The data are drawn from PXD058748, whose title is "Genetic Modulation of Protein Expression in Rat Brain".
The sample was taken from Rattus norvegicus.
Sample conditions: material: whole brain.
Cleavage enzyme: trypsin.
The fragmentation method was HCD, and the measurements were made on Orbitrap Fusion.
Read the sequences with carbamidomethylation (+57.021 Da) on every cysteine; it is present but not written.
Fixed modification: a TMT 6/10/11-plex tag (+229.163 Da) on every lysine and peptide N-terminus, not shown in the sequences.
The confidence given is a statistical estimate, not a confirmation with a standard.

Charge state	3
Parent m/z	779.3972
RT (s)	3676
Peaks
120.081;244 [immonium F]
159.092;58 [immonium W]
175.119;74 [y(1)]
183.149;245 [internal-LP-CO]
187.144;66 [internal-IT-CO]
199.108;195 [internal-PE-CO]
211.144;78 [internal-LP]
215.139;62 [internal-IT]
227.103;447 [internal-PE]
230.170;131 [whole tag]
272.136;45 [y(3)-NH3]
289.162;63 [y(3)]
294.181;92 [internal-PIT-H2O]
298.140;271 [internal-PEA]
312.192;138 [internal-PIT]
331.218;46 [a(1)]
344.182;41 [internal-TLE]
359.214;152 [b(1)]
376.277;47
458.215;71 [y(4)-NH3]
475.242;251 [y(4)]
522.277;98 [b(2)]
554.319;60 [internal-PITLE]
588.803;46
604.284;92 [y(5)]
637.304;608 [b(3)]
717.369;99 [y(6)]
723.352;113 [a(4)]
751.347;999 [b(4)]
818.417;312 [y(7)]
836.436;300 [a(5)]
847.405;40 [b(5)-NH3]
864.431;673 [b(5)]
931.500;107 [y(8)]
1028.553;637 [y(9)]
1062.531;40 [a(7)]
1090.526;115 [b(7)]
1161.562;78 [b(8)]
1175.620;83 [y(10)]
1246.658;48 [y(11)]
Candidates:
1) EYDNLPEAFPITLEWGGR (secure)
Mods: only the fixed ones; Error: +0.4 ppm; Matched intensity: 99%; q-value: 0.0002; Source protein: Deubiquitinating protein VCPIP1 (Vcpip1, Q8CF97); Location: 583-600; Species: Rattus norvegicus; Measured neutral mass: 2335.170 Da